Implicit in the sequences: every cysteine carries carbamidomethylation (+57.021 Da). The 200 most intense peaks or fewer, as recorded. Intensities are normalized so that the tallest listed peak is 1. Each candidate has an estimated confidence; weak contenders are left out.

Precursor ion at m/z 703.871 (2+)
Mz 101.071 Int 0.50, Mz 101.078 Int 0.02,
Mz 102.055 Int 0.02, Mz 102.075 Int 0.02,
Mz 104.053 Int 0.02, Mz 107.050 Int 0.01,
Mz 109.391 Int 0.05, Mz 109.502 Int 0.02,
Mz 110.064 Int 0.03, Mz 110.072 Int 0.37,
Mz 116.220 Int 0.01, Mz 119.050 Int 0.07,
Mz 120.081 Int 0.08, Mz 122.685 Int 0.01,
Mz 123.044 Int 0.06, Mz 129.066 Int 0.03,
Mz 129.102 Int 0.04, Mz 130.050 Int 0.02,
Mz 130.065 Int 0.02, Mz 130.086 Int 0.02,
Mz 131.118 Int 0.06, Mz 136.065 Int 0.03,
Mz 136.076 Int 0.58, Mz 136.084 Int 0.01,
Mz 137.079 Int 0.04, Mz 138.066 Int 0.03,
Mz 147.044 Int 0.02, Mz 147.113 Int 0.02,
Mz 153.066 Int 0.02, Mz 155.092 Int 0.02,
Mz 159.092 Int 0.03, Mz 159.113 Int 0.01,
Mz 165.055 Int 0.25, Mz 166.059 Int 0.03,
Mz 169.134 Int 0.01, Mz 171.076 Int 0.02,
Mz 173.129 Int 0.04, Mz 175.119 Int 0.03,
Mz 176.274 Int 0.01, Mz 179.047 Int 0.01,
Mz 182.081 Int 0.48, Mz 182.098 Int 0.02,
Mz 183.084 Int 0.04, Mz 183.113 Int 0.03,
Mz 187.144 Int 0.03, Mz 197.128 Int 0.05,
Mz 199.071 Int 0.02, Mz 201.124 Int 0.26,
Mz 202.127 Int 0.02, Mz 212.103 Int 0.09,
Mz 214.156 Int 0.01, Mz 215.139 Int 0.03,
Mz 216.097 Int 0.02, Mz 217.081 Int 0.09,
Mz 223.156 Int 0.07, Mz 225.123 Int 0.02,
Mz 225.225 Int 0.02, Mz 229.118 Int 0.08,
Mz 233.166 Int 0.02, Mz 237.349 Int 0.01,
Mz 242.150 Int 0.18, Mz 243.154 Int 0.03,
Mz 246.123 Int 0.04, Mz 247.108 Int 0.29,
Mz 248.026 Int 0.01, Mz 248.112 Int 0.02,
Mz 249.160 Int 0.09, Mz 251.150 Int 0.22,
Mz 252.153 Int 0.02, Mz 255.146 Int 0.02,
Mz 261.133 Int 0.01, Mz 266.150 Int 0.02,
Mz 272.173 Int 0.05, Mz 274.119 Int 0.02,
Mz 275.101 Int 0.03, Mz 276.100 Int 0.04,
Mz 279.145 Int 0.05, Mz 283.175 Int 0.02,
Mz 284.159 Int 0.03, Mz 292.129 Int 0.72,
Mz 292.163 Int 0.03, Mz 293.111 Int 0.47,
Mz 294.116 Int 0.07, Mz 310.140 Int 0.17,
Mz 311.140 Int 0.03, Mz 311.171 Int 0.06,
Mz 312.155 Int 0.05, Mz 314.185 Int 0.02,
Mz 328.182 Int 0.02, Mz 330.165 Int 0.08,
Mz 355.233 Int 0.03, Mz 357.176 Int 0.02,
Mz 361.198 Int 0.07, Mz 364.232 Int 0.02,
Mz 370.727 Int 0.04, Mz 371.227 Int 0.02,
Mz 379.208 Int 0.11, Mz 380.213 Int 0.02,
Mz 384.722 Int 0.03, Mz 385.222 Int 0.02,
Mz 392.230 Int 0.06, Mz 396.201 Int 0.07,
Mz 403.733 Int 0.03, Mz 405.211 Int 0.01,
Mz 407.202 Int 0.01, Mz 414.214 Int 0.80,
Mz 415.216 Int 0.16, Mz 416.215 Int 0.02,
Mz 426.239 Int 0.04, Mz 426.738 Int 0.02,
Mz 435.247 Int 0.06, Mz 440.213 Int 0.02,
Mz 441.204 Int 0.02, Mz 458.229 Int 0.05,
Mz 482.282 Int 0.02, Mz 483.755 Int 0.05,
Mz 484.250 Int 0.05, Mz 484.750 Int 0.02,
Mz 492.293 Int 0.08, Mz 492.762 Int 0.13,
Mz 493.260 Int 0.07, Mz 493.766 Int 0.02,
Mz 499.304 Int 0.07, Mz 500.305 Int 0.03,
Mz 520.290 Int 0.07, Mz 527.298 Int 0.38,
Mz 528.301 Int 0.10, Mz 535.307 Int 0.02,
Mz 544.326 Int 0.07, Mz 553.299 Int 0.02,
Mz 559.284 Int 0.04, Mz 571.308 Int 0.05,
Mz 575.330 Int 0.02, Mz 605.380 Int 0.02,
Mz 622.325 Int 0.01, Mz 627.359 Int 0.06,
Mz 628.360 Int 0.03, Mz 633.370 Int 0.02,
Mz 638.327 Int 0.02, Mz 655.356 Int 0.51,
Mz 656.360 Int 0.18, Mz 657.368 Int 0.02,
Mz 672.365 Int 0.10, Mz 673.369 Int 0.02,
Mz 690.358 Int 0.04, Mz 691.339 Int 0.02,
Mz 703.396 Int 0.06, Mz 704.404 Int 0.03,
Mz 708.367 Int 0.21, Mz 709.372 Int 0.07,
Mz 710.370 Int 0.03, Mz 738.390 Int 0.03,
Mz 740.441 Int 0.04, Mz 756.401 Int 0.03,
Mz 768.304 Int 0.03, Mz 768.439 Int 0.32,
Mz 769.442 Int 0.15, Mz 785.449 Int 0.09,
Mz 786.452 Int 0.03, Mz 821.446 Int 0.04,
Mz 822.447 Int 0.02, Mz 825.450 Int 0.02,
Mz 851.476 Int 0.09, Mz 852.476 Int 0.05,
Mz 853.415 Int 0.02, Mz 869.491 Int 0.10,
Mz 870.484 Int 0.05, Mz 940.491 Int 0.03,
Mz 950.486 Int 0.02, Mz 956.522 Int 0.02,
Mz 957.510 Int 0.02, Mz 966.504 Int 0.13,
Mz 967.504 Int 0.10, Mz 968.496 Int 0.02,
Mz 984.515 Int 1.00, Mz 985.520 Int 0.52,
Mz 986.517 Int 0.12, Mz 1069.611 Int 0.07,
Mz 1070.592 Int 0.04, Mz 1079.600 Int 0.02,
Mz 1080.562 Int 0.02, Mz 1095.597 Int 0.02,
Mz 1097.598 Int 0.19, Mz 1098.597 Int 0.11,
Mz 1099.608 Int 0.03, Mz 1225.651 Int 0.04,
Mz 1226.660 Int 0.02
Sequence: YIHLQLTDIQY (high, 99%)
Molecular formula: C66H99N15O19; Cleavages seen: 8 of 10
Ions assigned: 182.081 y1 +Y, 310.140 y2 +Q, 414.214 b3 +YIH, 527.298 b4 +L, 655.356 b5 +Q, 328.182 b5^2, 768.439 b6 +L, 384.722 b6^2, 869.491 b7 +T, 435.247 b7^2, 984.515 b8 +D, 492.762 b8^2, 1097.598 b9 +I, 1225.651 b10 +Q, 292.129 y2-18, 293.111 y2-17, 405.211 y3-18, 396.201 b3-18, 638.327 b5-17, 851.476 b7-18, 426.239 b7-18^2, 966.504 b8-18, 483.755 b8-18^2, 484.250 b8-17^2, 1080.562 b9-17, 249.160 a2, 499.304 a4, 627.359 a5, 740.441 a6, 956.522 a8, 1069.611 a9, 187.144 internal-LT-28, 197.128 internal-LT-18, 199.071 internal-TD-18, 201.124 internal-DI-28, 214.156 internal-LQ-28, 215.139 internal-LT, 217.081 internal-TD, 223.156 internal-IH-28, 229.118 internal-DI, 242.150 internal-LQ, 251.150 internal-IH, 312.155 internal-LTD-18, 330.165 internal-LTD, 355.233 internal-LQL, 357.176 internal-DIQ, 364.232 internal-IHL, 379.208 internal-HLQ, 492.293 internal-IHLQ, 101.071 imm. Q, 110.072 imm. H, 136.076 imm. Y, 102.075 imm. Q 13C, 137.079 imm. Y 13C, 183.084 y1 13C, 202.127 internal-DI-28 13C, 243.154 internal-LQ 13C, 252.153 internal-IH 13C, 294.116 y2-17 13C, 380.213 internal-HLQ 13C, 385.222 b6^2 13C, 415.216 b3 13C, 426.738 b7-18^2 13C, 484.750 b8-17^2 13C, 493.260 b8^2 13C, 493.766 b8^2 13C2, 500.305 a4 13C, 528.301 b4 13C, 628.360 a5 13C, 656.360 b5 13C, 657.368 b5 13C2, 769.442 b6 13C, 852.476 b7-18 13C, 967.504 b8-18 13C, 985.520 b8 13C, 986.517 b8 13C2, 1098.597 b9 13C, 1099.608 b9 13C2, 1226.660 b10 13C

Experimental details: Peptides were generated by digestion with trypsin. Fragmentation technique: HCD.